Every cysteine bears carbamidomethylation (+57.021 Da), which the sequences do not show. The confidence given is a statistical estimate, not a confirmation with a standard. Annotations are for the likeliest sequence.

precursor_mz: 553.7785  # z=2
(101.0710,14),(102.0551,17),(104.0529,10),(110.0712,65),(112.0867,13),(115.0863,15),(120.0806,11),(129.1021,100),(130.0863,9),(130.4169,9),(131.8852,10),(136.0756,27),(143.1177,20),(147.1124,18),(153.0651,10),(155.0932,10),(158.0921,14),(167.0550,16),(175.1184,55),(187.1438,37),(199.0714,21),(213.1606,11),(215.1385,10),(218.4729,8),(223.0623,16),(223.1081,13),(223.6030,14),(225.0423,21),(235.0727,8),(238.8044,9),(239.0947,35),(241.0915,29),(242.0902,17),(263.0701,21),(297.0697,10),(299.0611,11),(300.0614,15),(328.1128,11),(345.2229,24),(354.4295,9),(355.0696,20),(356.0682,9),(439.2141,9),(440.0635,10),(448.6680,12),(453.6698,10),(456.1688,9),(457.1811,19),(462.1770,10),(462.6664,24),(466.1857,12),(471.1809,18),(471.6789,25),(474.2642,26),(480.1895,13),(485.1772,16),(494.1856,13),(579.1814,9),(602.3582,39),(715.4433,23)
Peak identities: 175.1184: y1; 345.2229: y3; 474.2642: y4; 602.3582: y5; 715.4433: y6; 263.0701: b2; 158.0921: y1-17; 199.0714: b2-64; 328.1128: b3-64; 235.0727: a2; 102.0551: immonium E; 104.0529: immonium M; 112.0867: immonium R-17
Matches: {"M[Oxidation]DELKEGLR": "99%"}
PTMs: oxidation on M1
Calculated mass: 1105.5438 Da
Matched intensity: 25%
Backbone bonds with an ion: 6 of 8
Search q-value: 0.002
From protein: Leucine-rich repeat flightless-interacting protein 2 (Lrrfip2, Q91WK0)
Protein positions: 201-209
Taxon: Mus musculus
Measured neutral mass: 1105.542 Da
Order not fixed by the main ion series: M1-D2, G7-L8

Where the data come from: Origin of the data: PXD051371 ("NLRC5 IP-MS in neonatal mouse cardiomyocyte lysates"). Organism(s): Mus musculus. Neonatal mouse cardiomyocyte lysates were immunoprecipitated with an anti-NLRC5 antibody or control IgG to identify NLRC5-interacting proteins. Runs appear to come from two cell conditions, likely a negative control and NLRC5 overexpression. Proteins were cut into peptides with trypsin. Acquisition details: instrument Q Exactive HF, fragmentation HCD.